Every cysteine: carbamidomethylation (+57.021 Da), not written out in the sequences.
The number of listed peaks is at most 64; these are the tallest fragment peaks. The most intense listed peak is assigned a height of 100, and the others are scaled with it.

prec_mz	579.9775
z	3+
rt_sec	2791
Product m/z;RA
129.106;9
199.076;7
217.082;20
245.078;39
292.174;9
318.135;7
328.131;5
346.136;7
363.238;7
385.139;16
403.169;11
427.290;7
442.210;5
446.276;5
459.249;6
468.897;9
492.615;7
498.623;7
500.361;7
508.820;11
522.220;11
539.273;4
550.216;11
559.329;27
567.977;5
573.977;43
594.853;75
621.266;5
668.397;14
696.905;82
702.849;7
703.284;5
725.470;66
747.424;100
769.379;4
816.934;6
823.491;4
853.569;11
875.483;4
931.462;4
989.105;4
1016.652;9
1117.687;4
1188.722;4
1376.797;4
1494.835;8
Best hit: DETGFATYKPQVIIR
Confidence: very strong, 99%
Modifications: none
Molecular formula: C79H124N20O24
Calculated mass: 1736.9097 Da
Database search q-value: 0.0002
Source protein: Laminin subunit alpha-2 (Lama2, Q60675)
Residues: 1259-1273
Organism: Mus musculus
Measured neutral mass: 1736.911 Da
Order not shown by the fragments: D1-E2, P10-Q11, V12-R15
Fragment assignments: 500.36 y4; 725.47 y6; 363.24 y6^2; 853.57 y7; 427.29 y7^2; 508.82 y8^2; 1117.69 y9; 559.33 y9^2; 1188.72 y10; 594.85 y10^2; 668.40 y11^2; 696.91 y12^2; 747.42 y13^2; 498.62 y13^3; 245.08 b2; 550.22 b5; 385.14 b4-H2O; 217.08 a2; 318.14 a3; 522.22 a5; 573.98 precursor-H2O^3

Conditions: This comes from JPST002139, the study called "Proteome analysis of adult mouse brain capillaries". Sampled organism(s): Mus musculus. Sample details: time: adult. Peptides were produced with trypsin as the protease. The instrument was TripleTOF 5600.